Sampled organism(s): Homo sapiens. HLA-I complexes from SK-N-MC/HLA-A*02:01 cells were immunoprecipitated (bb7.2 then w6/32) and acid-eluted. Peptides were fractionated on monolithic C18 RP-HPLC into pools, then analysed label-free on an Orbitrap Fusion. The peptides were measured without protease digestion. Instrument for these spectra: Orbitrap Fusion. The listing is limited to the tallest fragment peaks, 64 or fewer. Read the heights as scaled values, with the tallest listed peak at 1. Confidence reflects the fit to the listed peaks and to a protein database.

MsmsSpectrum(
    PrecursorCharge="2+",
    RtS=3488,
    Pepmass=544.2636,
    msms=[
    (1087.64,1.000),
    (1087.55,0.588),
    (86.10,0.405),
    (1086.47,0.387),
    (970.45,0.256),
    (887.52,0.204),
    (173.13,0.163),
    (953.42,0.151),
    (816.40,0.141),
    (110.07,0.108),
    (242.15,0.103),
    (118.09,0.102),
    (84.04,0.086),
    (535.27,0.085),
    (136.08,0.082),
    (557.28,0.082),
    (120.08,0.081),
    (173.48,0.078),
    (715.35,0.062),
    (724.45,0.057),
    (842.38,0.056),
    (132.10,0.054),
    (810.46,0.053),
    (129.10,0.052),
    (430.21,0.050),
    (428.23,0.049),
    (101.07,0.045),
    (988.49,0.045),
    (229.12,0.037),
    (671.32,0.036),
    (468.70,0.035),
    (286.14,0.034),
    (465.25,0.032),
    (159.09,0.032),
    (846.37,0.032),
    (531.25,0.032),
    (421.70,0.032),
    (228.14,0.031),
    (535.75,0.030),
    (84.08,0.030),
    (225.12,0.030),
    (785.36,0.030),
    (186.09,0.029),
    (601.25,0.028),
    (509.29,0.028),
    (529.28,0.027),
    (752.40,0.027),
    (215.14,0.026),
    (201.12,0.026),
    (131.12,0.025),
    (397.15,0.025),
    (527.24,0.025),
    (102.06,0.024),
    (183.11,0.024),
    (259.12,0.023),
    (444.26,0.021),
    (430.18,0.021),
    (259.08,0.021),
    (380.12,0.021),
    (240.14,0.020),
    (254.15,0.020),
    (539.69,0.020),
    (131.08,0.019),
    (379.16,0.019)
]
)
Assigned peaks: y(1) (118.09); y(5) (531.25); y(7) (846.37); b(2) (242.15); b(3) (428.23); b(4) (557.28); b(5) (671.32); b(6) (785.36); b(7) (842.38); b(8) (970.45); y(2)-H2O (228.14); y(2)-NH3 (229.12); y(3)-NH3 (286.14); b(2)-NH3 (225.12); b(8)-NH3 (953.42); a(4) (529.28); parent-NH3++ (535.75); internal WEN (430.18); Imm-E-H2O (84.04); Imm-L/I (86.10); Imm-Q (101.07); Imm-E (102.06); Imm-W (159.09)
Proposed sequence: IQWENNGQV [high, 99%]
Calculated monoisotopic mass: 1086.5094 Da
Explained intensity: 31%
Bonds covered: 7 of 8
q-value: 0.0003
Precursor neutral mass: 1086.513 Da